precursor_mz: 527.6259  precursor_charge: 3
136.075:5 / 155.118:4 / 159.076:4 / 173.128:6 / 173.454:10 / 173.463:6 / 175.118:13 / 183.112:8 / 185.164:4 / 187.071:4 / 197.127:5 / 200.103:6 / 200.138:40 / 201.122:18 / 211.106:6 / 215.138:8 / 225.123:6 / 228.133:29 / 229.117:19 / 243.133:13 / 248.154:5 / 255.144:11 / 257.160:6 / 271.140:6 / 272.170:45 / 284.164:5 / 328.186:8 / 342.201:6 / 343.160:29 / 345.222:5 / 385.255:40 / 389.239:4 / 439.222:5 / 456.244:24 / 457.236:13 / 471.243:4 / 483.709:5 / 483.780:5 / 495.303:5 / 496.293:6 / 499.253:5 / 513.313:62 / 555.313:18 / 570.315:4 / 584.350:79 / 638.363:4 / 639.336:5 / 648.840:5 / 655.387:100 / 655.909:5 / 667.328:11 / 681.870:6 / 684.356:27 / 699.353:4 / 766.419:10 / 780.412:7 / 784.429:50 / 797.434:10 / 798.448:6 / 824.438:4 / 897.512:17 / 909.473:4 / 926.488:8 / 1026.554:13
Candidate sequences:
1. NLDIVELEAAQLPR 50%
2. NLDIVELEAAQIPR 50%
The sequence fits with Ile and with Leu.
Measured neutral mass: 1579.856 Da
Fragment ions for the leading candidate:
175.118 y1
200.103 internal-AQ
200.138 a2
201.122 internal-LD-28
211.106 b2-17
215.138 internal-EL-28
225.123 internal-EL-18
228.133 b2
229.117 internal-LD
243.133 internal-EL
255.144 y2-17
257.160 y4(2+)
271.140 internal-AAQ
272.170 y2
284.164 y5-17(2+)
328.186 internal-DIV
342.201 internal-LDI
343.160 b3
385.255 y3
439.222 b4-17
456.244 b4
471.243 internal-VELE
495.303 y4-18
513.313 y4
555.313 b5
584.350 y5
638.363 y6-17
655.387 y6
667.328 b6-17
684.356 b6
766.419 y7-18
780.412 b7-17
784.429 y7
797.434 b7
897.512 y8
926.488 b8
1026.554 y9

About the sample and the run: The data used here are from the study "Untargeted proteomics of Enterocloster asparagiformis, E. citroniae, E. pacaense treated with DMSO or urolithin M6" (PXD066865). Sample details: material: cell lysate; treatment: vehicle (DMSO); time: 4 h. Digestion was done with trypsin. The experiment used Orbitrap Fusion as its mass spectrometer.